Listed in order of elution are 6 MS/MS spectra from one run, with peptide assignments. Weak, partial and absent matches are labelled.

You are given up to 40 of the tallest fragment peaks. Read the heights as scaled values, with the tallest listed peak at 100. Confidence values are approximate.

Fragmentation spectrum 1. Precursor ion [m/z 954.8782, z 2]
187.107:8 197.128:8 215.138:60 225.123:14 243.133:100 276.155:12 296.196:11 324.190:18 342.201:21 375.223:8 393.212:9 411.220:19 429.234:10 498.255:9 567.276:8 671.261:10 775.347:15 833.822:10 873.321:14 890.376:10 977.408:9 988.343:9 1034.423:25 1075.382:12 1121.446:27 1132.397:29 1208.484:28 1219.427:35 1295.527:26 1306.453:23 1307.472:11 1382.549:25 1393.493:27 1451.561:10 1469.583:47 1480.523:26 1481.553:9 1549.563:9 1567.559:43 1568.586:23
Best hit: ELVSSSSSGSDSDS(ph)EVEK 90%
Mass error: -5.4 ppm | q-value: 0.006
Peaks accounted for: y2 (276.155) | y3 (375.223) | y5 (671.261) | y7 (873.321) | y8 (988.343) | y9 (1075.382) | y10 (1132.397) | y11 (1219.427) | y12 (1306.453) | y13 (1393.493) | y14 (1480.523) | y15 (1567.559) | y16^2+ (833.822) | b2 (243.133) | b3 (342.201) | b4 (429.234) | y7-98 (775.347) | y9-98 (977.408) | y10-98 (1034.423) | y11-98 (1121.446) | y12-98 (1208.484) | y13-98 (1295.527) | y14-98 (1382.549) | y15-98 (1469.583) | y15-18 (1549.563) | b2-18 (225.123) | b3-18 (324.190) | b4-18 (411.220) | b5-18 (498.255) | a2 (215.138) | internal-VS (187.107)

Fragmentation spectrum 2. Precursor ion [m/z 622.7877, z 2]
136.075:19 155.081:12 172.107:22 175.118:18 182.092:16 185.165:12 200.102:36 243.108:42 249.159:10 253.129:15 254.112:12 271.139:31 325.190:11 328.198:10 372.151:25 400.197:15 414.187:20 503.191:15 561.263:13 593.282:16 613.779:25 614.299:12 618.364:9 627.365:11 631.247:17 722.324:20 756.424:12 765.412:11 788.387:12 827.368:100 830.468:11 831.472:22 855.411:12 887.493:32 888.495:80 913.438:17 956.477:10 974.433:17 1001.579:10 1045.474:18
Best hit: QAAFPVQMHES 99%
Mass error: -3.8 ppm | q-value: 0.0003 | Protein match: Elongator complex protein 1 (Elp1, G3H9F5) | Taxon: Cricetulus griseus
Peaks accounted for: y3 (372.151) | y4 (503.191) | y5 (631.247) | y7 (827.368) | y7^2+ (414.187) | y8 (974.433) | y9 (1045.474) | b2 (200.102) | b3 (271.139) | b2-18 (182.092) | b3-18 (253.129) | b3-17 (254.112) | b4-18 (400.197) | b8-18 (855.411) | b10-18^2+ (561.263) | a2 (172.107) | parent-18^2+ (613.779) | internal-PVQMH (593.282) | internal-PVQMHE (722.324)

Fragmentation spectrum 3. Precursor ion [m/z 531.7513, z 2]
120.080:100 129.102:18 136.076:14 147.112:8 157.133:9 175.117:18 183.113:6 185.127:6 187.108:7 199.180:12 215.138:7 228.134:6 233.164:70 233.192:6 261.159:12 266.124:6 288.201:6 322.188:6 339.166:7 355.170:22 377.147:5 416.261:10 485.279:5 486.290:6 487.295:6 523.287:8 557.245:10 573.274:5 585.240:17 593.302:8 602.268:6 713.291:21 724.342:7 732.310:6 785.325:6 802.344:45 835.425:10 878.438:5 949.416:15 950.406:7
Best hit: LFGGDFAHQA 70%
Peaks accounted for: y3 (355.170) | y5 (573.274) | y8 (802.344) | y9 (949.416) | b2 (261.159) | y8-17 (785.325) | a2 (233.164) | internal-HQ (266.124) | internal-FGGD (377.147) | imm(F) (120.080)

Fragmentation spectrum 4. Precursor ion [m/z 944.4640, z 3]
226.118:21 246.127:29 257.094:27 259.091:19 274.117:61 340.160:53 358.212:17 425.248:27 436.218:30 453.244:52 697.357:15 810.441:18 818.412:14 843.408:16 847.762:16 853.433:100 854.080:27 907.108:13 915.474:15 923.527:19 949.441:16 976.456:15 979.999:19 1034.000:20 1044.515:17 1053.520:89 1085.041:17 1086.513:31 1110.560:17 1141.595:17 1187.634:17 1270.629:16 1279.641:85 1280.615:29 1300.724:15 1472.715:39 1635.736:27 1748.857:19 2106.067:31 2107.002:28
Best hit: LC(cam)PGGQLPFLLYGTEVHTDTNKIEE 90%
Mass error: -5.1 ppm | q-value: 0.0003
Peaks accounted for: y8 (949.441) | y9 (1086.513) | y13 (1472.715) | y14 (1635.736) | y15 (1748.857) | y18 (2106.067) | y18^2+ (1053.520) | y23^2+ (1279.641) | y23^3+ (853.433) | b2 (274.117) | y2-18 (259.091) | y18-18^2+ (1044.515) | y23-18^2+ (1270.629) | a2 (246.127) | internal-PGGQ (340.160) | internal-LPF (358.212) | internal-PGGQL (453.244)

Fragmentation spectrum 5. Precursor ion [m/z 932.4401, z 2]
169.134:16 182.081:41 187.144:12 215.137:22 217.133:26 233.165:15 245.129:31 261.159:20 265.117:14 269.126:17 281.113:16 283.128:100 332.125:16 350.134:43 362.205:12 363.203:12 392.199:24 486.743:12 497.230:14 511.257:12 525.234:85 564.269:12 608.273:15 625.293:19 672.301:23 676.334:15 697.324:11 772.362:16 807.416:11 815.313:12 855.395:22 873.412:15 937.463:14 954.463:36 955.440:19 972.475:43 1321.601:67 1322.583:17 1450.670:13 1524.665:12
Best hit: NGPVEGAFTVFSDFLTY 99%
Mass error: -3.8 ppm | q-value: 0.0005 | Protein match: Cathepsin B (Ctsb, G3H0L9) | Taxon: Cricetulus griseus
Peaks accounted for: y1 (182.081) | y2 (283.128) | b3 (269.126) | b5 (497.230) | b7 (625.293) | b8 (772.362) | b9 (873.412) | b10 (972.475) | b13 (1321.601) | y2-18 (265.117) | b7-17 (608.273) | b9-18 (855.395) | b10-18 (954.463) | b10-17 (955.440) | b14-18 (1450.670) | internal-LT-28 (187.144) | internal-LT (215.137) | internal-FL-28 (233.165) | internal-FL (261.159) | internal-FSD-18 (332.125) | internal-FSD (350.134) | internal-FLT (362.205)

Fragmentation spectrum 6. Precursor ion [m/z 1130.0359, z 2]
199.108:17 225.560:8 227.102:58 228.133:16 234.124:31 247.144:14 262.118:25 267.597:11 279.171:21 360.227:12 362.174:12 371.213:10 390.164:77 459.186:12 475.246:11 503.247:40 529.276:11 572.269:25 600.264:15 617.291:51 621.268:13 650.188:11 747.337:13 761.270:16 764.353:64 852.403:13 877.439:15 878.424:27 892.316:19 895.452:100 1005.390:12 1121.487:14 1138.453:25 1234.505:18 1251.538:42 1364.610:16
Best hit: VFIMDNC(cam)EELIPEYLNFI 90%
Mass error: -3.0 ppm | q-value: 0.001
Peaks accounted for: y2 (279.171) | y7 (895.452) | b2 (247.144) | b3 (360.227) | b9 (1138.453) | b10 (1251.538) | b11 (1364.610) | y7-18 (877.439) | y7-17 (878.424) | b10-17 (1234.505) | internal-PEY (390.164) | internal-IPEY (503.247) | internal-PEYLN (617.291)

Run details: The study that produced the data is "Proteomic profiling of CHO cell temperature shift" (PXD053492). Source organism: Cricetulus griseus. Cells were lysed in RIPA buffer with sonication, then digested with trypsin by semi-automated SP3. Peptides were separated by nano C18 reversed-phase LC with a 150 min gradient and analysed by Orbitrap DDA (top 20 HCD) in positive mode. Experimental condition: strain: CHO-K1 (monoclonal antibody producing); material: cells; medium: SFM-II; treatment: temperature shift to 31 °C. Proteolysis was carried out with trypsin. Instrument: Orbitrap Eclipse (fragmentation by HCD).